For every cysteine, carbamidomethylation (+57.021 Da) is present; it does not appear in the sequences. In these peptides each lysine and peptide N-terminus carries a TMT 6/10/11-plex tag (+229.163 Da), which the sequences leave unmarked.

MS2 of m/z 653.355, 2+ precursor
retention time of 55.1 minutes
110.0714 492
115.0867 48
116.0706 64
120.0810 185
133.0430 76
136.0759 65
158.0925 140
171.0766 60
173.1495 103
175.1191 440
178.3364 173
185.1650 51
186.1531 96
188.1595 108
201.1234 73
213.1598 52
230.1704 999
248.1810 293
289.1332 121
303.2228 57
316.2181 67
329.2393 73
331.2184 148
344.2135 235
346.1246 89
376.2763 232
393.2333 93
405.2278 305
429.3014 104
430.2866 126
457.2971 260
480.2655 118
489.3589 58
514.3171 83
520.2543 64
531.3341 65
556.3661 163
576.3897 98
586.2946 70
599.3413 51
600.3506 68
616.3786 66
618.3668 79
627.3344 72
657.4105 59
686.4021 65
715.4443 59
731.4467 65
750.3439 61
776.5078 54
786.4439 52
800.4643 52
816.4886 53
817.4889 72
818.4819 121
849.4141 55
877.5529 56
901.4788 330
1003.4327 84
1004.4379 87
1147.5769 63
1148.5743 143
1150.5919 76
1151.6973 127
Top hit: NLVTEDVMR [0.99]
Mods: only the fixed ones
Elemental formula: C52[13C]4H97N14[15N]O18S
Backbone bonds with an ion: 7 of 8
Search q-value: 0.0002
Protein's organism: Homo sapiens
Order taken from the database: V7-M8
Fragment matches:
110.0714 492 (?)
115.0867 48 (?)
116.0706 64 (?)
120.0810 185 (?)
133.0430 76 (?)
136.0759 65 (?)
158.0925 140 (y1-NH3+)
171.0766 60 (?)
173.1495 103 (?)
175.1191 440 (y1+)
178.3364 173 (?)
185.1650 51 (?)
186.1531 96 (?)
188.1595 108 (?)
201.1234 73 (?)
213.1598 52 (?)
230.1704 999 (intact tag)
248.1810 293 (?)
289.1332 121 (y2-NH3+)
303.2228 57 (?)
316.2181 67 (a1+)
329.2393 73 (?)
331.2184 148 (?)
344.2135 235 (b1+)
346.1246 89 (internal TED)
376.2763 232 (?)
393.2333 93 (?)
405.2278 305 (y3+)
429.3014 104 (a2+)
430.2866 126 (?)
457.2971 260 (b2+)
480.2655 118 (?)
489.3589 58 (?)
514.3171 83 (?)
520.2543 64 (y4+)
531.3341 65 (?)
556.3661 163 (b3+)
576.3897 98 (?)
586.2946 70 (?)
599.3413 51 (?)
600.3506 68 (?)
616.3786 66 (?)
618.3668 79 (?)
627.3344 72 (?)
657.4105 59 (b4+)
686.4021 65 (?)
715.4443 59 (?)
731.4467 65 (?)
750.3439 61 (y6+)
776.5078 54 (?)
786.4439 52 (?)
800.4643 52 (?)
816.4886 53 (?)
817.4889 72 (?)
818.4819 121 (?)
849.4141 55 (y7+)
877.5529 56 (?)
901.4788 330 (b6+)
1003.4327 84 (?)
1004.4379 87 (?)
1147.5769 63 (?)
1148.5743 143 (?)
1150.5919 76 (?)
1151.6973 127 (?)
Probably mixed in: TVTSLSIK/2 at m/z 653.92, with y1+ 376.2763, b2+ 430.2866, y2+ 489.3589, b3+ 531.3341, y3+ 576.3897, b4+ 618.3668, b5+ 731.4467, y5+ 776.5078, b6+ 818.4819, y6+ 877.5529

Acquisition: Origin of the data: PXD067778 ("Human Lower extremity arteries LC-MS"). Organism of origin: Homo sapiens. Digestion protease: trypsin. How were the spectra acquired? On TripleTOF 5600, using HCD.